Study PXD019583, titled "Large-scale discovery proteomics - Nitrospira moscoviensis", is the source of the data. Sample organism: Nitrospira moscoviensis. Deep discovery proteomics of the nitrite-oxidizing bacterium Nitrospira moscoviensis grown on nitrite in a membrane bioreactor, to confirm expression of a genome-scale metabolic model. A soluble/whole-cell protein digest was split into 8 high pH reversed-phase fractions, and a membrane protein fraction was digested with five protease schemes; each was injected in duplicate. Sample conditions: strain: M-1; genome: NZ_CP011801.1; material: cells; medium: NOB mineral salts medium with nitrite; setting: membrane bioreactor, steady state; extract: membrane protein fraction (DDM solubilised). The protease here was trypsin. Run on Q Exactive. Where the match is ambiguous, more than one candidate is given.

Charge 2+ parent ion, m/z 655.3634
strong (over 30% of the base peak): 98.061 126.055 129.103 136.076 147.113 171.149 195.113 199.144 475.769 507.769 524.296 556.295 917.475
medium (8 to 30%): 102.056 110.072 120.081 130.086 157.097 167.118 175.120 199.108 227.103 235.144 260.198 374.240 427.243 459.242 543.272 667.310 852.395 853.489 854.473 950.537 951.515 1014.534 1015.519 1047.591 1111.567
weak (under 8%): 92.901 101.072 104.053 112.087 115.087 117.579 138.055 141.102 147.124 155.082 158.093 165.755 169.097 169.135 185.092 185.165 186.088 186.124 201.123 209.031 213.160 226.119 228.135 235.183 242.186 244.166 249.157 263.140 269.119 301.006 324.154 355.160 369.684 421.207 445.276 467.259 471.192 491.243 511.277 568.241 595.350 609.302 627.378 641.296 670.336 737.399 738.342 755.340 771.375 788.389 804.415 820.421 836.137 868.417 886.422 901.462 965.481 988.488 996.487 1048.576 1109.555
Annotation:
102.056 imm. E
104.053 imm. M
129.103 y1-H2O
130.086 y1-NH3
147.113 y1
171.149 a2
199.144 b2
242.186 y2-H2O
260.198 y2
324.154 PPE internal
374.240 y3
421.207 PPPE internal
427.243 y8-CH4SO²⁺
445.276 y4
459.242 y8²⁺
471.192 PPEM(ox) internal
475.769 y9-CH4SO²⁺
507.769 y9²⁺
524.296 y10-CH4SO²⁺
556.295 y10²⁺
568.241 PPPEM(ox) internal
641.296 PPEM(ox)VA internal
667.310 PPPEM(ox)V internal
820.421 y7
917.475 y8
950.537 y9-CH4SO
1014.534 y9
1047.591 y10-CH4SO
Putative IDs:
#1 VVPPPEM(ox)VANLK (confidence 99%)
Chemical formula: C59H100N14O17S
Monoisotopic mass: 1308.7112 Da
Mass error: +0.8 ppm
Intensity explained: 53%
Cleavages seen: 8 of 11
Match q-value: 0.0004
Taxon: Nitrospira moscoviensis
Residues whose order the peaks leave open: E6-V8